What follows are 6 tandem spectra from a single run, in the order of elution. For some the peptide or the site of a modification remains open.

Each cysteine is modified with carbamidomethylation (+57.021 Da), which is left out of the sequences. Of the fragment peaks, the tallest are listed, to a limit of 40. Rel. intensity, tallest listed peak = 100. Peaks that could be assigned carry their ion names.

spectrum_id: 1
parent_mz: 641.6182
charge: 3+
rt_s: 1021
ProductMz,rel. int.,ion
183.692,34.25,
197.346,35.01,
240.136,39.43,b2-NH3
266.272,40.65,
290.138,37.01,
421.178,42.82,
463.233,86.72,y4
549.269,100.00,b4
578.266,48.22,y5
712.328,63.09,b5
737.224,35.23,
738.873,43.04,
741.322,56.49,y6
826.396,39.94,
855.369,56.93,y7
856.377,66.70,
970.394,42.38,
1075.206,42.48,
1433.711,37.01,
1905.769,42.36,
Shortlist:
1. KQEYYNQNNYDCGVK, probability 0.90

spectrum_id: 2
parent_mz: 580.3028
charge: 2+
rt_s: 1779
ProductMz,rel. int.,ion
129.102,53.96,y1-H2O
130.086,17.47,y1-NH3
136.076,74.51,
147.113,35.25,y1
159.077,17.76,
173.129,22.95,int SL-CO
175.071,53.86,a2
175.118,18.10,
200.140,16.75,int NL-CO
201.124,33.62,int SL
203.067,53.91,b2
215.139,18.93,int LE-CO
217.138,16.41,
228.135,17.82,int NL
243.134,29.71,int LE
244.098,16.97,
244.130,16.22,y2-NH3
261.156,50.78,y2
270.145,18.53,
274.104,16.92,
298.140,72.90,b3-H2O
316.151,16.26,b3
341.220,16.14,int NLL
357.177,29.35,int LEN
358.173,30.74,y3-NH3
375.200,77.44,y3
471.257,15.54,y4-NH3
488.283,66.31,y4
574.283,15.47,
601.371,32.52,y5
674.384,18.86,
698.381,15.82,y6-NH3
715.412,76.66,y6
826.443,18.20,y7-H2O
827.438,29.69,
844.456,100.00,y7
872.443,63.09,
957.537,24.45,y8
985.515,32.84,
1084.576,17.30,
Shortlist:
1. DSLENLLNNK, probability 0.99

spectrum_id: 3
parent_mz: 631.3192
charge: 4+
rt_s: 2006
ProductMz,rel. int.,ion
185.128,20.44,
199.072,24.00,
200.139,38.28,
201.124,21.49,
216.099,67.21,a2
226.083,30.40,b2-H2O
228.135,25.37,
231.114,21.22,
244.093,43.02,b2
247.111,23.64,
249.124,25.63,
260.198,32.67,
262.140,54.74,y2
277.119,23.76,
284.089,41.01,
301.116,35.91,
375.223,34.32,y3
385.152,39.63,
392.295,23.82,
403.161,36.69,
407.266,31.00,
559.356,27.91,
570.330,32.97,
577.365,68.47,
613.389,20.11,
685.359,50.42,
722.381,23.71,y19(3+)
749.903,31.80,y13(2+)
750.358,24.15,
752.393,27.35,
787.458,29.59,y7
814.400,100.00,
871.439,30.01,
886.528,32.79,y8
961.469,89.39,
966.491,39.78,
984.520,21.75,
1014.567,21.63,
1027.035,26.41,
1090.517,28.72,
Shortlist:
1. NENLDSTHLAEFHQVEGLIIDK, probability 0.90
Likely co-fragmented peptide: GNEFEDYFLK (2+), giving y2 260.198, b3 301.116, y3 407.266, y4 570.330, y5 685.359, y6 814.400, y7 961.469, y8 1090.517

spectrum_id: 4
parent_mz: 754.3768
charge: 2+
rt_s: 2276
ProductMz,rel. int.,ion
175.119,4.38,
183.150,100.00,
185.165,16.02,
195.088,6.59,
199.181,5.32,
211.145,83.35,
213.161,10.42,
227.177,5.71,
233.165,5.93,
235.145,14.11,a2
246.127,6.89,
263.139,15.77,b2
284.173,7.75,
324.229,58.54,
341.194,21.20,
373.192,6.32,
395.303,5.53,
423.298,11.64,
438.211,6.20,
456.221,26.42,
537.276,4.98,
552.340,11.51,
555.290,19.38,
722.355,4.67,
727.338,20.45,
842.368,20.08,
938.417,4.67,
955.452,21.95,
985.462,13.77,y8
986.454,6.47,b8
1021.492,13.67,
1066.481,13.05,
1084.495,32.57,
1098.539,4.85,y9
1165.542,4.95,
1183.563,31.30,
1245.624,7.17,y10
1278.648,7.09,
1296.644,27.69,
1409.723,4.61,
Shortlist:
1. VYFIGQDYDFLK, probability 0.90

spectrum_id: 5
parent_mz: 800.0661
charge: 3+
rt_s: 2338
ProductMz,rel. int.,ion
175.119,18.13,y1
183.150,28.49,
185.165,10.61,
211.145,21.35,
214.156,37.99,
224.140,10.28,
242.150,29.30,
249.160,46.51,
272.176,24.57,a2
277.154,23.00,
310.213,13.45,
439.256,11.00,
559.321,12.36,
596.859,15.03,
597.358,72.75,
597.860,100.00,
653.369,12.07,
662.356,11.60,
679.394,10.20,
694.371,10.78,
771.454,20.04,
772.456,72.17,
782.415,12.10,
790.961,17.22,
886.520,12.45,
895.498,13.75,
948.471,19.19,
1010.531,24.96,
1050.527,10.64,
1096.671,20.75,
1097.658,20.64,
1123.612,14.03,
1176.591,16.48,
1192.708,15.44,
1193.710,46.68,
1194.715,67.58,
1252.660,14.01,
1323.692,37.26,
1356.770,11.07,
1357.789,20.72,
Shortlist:
1. WITDNDVLNHGEFALLVDGNR, probability 0.50
2. GWGGGGGCTPRPPIHQQPPERR via the M+1 peak, probability 0.15
The evidence is split between these peptides.

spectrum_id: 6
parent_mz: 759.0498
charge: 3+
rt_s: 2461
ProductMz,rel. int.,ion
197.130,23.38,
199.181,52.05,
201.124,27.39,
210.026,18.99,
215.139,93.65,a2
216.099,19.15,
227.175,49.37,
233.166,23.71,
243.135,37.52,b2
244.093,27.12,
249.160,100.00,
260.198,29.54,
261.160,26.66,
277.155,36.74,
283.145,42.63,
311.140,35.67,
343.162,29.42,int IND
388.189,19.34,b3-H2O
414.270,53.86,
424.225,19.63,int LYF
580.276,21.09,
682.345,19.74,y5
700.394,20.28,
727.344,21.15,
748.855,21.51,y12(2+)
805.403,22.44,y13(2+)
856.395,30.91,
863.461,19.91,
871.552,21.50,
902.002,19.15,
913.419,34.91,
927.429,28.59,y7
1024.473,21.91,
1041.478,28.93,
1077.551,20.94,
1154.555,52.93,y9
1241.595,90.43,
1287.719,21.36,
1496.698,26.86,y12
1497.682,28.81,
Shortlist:
1. ELYFLINDINLNMYDKEK, probability 0.90

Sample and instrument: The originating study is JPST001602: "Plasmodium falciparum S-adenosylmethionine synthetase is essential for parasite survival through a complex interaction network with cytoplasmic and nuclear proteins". Sample details: organism: Plasmodium falciparum; strain: NF54; extract: streptavidin pull-down of biotinylated proteins; method: nanoLC-MS/MS Orbitrap Exploris 480 DDA positive mode. Peptides were generated by digestion with trypsin. Fragmentation type: HCD.